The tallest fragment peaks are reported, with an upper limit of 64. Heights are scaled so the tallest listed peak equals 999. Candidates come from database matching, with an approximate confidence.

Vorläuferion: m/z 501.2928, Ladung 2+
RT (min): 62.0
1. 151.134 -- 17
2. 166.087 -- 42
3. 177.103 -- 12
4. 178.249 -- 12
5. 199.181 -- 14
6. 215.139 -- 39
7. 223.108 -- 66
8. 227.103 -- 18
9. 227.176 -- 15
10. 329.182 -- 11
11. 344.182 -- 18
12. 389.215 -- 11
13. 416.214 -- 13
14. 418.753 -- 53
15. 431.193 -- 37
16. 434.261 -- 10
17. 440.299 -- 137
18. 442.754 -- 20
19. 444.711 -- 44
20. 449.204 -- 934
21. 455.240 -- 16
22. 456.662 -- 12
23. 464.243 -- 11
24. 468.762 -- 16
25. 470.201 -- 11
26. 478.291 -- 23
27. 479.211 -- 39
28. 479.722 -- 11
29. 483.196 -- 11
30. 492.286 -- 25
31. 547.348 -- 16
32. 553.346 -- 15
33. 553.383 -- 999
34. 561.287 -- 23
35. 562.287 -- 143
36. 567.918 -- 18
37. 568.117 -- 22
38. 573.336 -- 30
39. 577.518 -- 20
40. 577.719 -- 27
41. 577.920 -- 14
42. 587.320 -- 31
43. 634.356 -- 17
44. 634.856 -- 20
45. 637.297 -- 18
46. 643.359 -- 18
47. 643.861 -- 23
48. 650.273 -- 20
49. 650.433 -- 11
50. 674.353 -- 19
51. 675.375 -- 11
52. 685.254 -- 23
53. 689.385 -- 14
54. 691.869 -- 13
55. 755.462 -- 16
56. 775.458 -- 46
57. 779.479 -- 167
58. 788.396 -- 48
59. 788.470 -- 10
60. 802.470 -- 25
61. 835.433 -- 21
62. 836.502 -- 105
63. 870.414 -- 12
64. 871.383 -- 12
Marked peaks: y1 +F = 166.09, y2 +G = 223.11, y4 +PE = 449.20, y5 +L = 562.29, y6 +L = 675.38, b4 = 440.30, b5 +L = 553.38, b6 +P = 650.43, b7 +E = 779.48, b8 +G = 836.50, b8++ = 418.75, y4-H2O = 431.19, precursor-H2O++ = 492.29, internal IL-CO = 199.18, internal PE = 227.10, internal IL = 227.18
What it could be:
#1 GRILLPEGF: 99%
Modified residues: none | Calculated mass: 1000.5706 Da | Mass error: +0.5 ppm | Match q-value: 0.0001 | Protein match: WD repeat-containing protein 81 (WDR81, Q562E7) | Protein positions: 717-725 | Protein's organism: Homo sapiens | Measured neutral mass: 1000.571 Da

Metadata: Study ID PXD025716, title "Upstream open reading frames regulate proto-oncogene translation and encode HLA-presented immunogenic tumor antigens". The material is from Homo sapiens. Conditions of this sample: material: CD34-enriched hematopoietic progenitor cells from mobilized blood; clinical group: benign (no hematological malignancy); extract: HLA class I peptides (W6/32 immunoaffinity); method: nano-LC-MS/MS, Orbitrap Fusion Lumos, CID, positive. These peptides were analyzed without prior protease digestion. Fragmentation = CID.